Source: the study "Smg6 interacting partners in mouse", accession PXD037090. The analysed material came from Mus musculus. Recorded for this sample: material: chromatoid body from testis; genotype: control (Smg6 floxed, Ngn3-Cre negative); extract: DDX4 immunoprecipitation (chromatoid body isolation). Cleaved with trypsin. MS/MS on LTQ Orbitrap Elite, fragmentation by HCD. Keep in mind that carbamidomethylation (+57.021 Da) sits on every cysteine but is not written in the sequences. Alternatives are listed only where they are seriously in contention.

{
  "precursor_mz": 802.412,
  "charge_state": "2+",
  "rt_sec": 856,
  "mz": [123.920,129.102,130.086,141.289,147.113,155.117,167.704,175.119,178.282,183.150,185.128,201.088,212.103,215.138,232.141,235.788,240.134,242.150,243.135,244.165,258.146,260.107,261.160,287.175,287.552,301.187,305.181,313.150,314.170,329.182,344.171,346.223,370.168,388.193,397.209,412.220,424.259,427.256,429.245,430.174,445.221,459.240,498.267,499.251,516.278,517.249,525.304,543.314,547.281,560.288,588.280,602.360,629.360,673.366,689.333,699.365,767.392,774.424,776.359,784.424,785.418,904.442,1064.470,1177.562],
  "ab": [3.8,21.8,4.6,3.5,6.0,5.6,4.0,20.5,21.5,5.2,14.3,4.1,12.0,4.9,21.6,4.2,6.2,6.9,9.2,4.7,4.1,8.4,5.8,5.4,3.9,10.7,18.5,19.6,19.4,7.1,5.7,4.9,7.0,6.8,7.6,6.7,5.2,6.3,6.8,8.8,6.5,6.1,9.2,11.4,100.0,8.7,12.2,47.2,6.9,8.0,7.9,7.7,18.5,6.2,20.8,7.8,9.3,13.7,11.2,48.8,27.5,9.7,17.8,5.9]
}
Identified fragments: y2 = 232.141 | y1 = 175.119 | b3 = 314.170 | y9 = 1064.470 | b2 = 185.128 | y7 = 776.359 | y8 = 904.442 | y5 = 547.281 | b4 = 427.256 | y10 = 1177.562
Top candidate: IAELLCKNDVTDGR
Confidence: 0.99
Close rivals: -
Modifications: only the fixed ones
Matched intensity: 17%
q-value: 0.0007
Protein: E3 SUMO-protein ligase RanBP2 (Ranbp2, Q9ERU9)
Position in protein: 100-113
Organism: Mus musculus
Measured neutral mass: 1602.809 Da